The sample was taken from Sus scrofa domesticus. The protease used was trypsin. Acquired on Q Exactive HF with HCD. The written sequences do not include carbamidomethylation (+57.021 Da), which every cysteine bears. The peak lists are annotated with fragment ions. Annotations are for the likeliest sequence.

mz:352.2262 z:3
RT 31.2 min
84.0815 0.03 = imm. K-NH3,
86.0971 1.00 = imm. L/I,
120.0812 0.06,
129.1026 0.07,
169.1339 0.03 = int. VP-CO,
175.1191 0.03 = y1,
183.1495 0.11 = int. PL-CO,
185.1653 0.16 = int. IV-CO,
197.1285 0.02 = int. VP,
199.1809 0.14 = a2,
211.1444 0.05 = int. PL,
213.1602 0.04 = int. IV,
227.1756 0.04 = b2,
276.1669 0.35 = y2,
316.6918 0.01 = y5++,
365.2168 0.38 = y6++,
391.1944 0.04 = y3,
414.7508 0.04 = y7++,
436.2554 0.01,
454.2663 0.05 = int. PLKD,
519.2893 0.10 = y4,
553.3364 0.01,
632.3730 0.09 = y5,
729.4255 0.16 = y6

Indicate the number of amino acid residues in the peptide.
A total of 9 residues.

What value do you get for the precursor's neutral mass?
1053.657 Da, calculated as (m/z − 1.00728) × 3.

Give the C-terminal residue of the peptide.
Arginine, symbol R.

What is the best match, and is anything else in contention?
IIVPLKDTR [0.99]

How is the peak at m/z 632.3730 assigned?
m/z 632.3730 is identified as y5, representing the last 5 residues (LKDTR), charge 1+.

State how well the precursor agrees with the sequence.
The expected m/z is 352.2255, making the error +2.0 ppm.

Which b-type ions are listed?
b2.